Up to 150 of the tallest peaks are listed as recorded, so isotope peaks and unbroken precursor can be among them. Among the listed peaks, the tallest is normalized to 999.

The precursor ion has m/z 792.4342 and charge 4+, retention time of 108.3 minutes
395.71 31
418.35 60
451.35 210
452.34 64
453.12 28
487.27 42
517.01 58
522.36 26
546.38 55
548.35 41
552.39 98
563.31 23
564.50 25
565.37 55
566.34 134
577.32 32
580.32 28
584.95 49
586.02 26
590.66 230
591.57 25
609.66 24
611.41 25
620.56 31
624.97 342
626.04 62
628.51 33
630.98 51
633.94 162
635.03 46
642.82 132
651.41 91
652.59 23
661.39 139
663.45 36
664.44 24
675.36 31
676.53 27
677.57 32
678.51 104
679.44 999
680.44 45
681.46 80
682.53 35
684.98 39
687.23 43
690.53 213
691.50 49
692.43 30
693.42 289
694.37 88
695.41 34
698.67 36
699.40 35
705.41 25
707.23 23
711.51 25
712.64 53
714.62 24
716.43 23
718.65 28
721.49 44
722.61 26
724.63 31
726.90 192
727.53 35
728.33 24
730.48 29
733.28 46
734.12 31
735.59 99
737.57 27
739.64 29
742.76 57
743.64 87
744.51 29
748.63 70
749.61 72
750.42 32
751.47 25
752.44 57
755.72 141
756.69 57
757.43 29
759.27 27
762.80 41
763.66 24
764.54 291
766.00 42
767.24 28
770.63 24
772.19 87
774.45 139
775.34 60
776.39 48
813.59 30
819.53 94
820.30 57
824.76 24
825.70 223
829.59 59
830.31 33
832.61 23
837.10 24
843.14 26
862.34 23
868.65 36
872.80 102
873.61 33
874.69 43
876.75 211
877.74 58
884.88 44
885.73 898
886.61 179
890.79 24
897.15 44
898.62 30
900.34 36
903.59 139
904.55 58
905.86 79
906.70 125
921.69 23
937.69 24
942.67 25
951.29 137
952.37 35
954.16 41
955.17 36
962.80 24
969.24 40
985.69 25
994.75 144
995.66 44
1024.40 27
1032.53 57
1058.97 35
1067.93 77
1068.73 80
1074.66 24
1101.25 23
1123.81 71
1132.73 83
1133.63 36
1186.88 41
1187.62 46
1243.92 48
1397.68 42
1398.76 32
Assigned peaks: {"451.35": "y1", "552.39": "y2", "681.46": "y3", "885.73": "y12^2+", "951.29": "y13^2+", "994.75": "y14^2+", "1132.73": "y16^2+", "755.72": "y16^3+", "825.70": "y18^3+", "418.35": "b1", "546.38": "b2", "693.42": "b3", "903.59": "b5", "1032.53": "b6", "633.94": "b8^2+", "1397.68": "b9", "876.75": "y12-H2O^2+", "590.66": "y12^3+ or b7^2+", "452.34": "y1 iso1", "682.53": "y3 iso1", "694.37": "b3 iso1", "904.55": "b5 iso1", "1398.76": "b9 iso1"}
Putative IDs:
- (tmtpro)-IQFPIEM(ox)SMPWILTDHILETK(tmtpro)	probable
- (tmtpro)-IQFPIEMSM(ox)PWILTDHILETK(tmtpro)	unlikely
PTMs: a TMTpro tag on the N-terminus, oxidation on M7 and a TMTpro tag on K21 | Formula: C134[13C]14H234N28[15N]4O39S2 | Monoisotopic mass: 3165.7103 Da | Precursor mass error: -0.8 ppm | Share of listed intensity explained: 32% | Backbone bonds with an ion: 11 of 20 | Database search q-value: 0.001 | Measured neutral mass: 3165.708 Da

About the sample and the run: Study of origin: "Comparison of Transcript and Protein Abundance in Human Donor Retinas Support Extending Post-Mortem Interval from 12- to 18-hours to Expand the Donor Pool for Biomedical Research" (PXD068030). organism=Homo sapiens. Experimental condition: material: retina (macular punch inferior to fovea); mixed in multiplex: post-mortem interval 12 h and 18 h, 7 donors; fraction: high pH fraction 33% acetonitrile. Enzyme: trypsin. The instrument was Orbitrap Eclipse, and the fragmentation method was CID. Expect fragment mass errors of up to 0.5 m/z.